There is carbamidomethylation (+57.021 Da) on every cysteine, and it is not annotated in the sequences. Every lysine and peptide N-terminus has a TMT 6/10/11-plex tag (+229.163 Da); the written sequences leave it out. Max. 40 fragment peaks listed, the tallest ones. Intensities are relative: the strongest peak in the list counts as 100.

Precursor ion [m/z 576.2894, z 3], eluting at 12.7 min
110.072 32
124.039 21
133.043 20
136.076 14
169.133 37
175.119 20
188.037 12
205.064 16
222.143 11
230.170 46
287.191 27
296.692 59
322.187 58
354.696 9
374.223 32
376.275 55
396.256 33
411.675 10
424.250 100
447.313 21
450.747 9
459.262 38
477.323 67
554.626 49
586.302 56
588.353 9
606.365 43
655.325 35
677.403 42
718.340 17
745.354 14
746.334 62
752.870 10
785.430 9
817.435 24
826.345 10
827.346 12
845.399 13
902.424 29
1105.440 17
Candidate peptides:
* GSPDCVGM[Oxidation]AETK via the M+1 peak - fairly high, 90%
Chemical formula: C65[13C]8H122N16[15N]2O25S2
Monoisotopic mass: 1724.8479 Da
Intensity explained: 47%
Precursor neutral mass: 1725.846 Da (M+1 peak)
Residues the ladder does not order: P3-D4
Peak labels:
477.323,y_2
746.334,b_5
586.302,b_4
376.275,y_1
554.626,parent-CH4SO^3
230.170,whole tag
606.365,y_3
677.403,y_4
374.223,b_2
902.424,b_7
287.191,b_1
133.043,immonium C(cam)
718.340,a_5
845.399,b_6
588.353,y_3-H2O

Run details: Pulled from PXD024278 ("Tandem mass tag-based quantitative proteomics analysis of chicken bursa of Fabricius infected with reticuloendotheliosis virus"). organism=Gallus gallus. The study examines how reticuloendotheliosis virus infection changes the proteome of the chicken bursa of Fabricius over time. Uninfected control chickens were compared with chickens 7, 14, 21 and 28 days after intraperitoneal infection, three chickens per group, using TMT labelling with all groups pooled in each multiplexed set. Conditions of this sample: strain: specific-pathogen-free chicken; material: bursa of Fabricius; fraction: 5. Enzymatic digestion was performed using trypsin. The instrument in this experiment was Q Exactive Plus; ions were fragmented by HCD.